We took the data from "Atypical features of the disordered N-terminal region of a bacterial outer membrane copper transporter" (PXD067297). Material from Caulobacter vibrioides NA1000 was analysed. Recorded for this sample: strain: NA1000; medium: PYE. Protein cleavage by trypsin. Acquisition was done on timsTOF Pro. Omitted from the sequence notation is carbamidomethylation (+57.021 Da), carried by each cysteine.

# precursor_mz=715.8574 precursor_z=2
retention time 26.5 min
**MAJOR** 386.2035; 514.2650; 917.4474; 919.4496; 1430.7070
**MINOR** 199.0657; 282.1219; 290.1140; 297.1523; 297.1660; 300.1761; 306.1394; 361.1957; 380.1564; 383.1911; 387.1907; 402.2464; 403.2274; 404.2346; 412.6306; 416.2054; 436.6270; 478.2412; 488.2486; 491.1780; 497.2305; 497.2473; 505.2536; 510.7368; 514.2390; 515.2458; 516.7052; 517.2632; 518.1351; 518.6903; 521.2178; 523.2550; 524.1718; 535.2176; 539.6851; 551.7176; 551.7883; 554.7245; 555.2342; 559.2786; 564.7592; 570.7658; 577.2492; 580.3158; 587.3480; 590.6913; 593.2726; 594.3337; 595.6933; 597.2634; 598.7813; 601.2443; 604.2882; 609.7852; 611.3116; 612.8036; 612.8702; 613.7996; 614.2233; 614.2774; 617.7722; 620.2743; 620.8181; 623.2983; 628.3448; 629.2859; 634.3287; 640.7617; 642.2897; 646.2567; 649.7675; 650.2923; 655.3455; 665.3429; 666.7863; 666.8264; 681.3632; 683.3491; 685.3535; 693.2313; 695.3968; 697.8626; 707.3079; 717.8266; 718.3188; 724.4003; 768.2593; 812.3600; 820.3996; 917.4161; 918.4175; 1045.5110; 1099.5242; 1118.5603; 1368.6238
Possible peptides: {"VSQAQPLSDGSWR": "99%"}
Precursor error: +3.7 ppm | Backbone bonds with an ion: 7 of 12 | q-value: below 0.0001 | From protein: Two-component response regulator (CCNA_00297, A0A0H3C5L0) | Location: 235-247 | Species: Caulobacter vibrioides | Residues the ladder does not order: V1-A4, G10-S11, W12-R13
Ion assignments:
- 361.1957: y2
- 505.2536: y4
- 620.2743: y5
- 707.3079: y6
- 820.3996: y7
- 917.4474: y8
- 1045.5110: y9
- 523.2550: y9(2+)
- 386.2035: b4
- 514.2650: b5
- 611.3116: b6
- 724.4003: b7
- 1099.5242: y10-NH3
- 613.7996: y11-H2O(2+)
- 297.1523: b3-H2O
- 497.2305: b5-NH3
- 1430.7070: precursor